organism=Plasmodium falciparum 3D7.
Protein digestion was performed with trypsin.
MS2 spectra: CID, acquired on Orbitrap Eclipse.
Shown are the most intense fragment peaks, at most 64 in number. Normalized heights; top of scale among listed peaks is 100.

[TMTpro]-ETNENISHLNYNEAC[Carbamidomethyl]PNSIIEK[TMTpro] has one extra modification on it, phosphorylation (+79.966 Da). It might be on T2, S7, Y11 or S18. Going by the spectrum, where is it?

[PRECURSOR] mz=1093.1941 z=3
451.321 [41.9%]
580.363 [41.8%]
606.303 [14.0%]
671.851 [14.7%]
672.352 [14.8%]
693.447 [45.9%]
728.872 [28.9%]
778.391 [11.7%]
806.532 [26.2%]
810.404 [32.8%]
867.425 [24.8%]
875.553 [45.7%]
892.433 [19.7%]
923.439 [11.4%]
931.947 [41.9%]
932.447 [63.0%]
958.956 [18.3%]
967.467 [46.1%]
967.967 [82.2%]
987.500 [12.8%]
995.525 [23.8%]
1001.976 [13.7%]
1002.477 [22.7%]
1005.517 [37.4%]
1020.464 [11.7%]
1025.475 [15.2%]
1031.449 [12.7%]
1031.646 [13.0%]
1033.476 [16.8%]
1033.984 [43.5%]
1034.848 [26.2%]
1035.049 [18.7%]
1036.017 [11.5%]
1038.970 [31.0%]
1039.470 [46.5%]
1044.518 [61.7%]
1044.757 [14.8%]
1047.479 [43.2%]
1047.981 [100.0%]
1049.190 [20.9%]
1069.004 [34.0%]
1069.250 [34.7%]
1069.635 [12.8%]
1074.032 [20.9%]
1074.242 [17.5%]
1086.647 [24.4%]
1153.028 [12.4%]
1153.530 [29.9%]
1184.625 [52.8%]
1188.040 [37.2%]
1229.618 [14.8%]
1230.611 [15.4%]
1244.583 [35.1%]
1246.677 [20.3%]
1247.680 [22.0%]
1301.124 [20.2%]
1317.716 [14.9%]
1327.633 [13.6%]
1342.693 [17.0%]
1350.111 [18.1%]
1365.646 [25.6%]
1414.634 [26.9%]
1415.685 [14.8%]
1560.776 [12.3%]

The site that agrees with b14²⁺ at 967.467, b15²⁺ at 1047.479 and y7 at 1184.625 is S18 and not Y11. Agreement with b14²⁺ at 967.467, b15²⁺ at 1047.479 and y7 at 1184.625 is found for S18 but not for S7. The ion evidence from b14²⁺ at 967.467, b15²⁺ at 1047.479 and y7 at 1184.625 matches a modified S18 and not a modification on T2. Assigned site S18: [TMTpro]-ETNENISHLNYNEAC[Carbamidomethyl]PNS[Phospho]IIEK[TMTpro].

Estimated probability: 99%
Fragment ions: {"b15²⁺ iso1": 1047.981, "b14²⁺ iso1": 967.967, "b13²⁺ iso1": 932.447, "y7": 1184.625, "b15-NH3²⁺ iso1": 1039.470, "b14²⁺": 967.467, "y3": 693.447, "y5-H3PO4": 875.553, "b15²⁺": 1047.479, "b13²⁺": 931.947, "y1": 451.321, "y2": 580.363, "b6": 1005.517, "b11²⁺": 810.404, "b15-NH3²⁺": 1038.970, "b17²⁺ iso1": 1153.530, "b10²⁺": 728.872, "y4": 806.532, "b12²⁺": 867.425, "y7-H3PO4": 1086.647, "y8-H3PO4 iso1": 1247.680, "y8-H3PO4": 1246.677, "b5": 892.433, "b14-NH3²⁺": 958.956, "b9": 1342.693, "b8 iso1": 1230.611, "y9-H3PO4": 1317.716, "b9²⁺ iso1": 672.352, "y9": 1415.685, "b8": 1229.618, "b9²⁺": 671.851, "b8-H2O²⁺": 606.303, "y8-NH3": 1327.633, "b6-H2O": 987.500, "b17²⁺": 1153.028, "b4": 778.391, "b13-NH3²⁺": 923.439}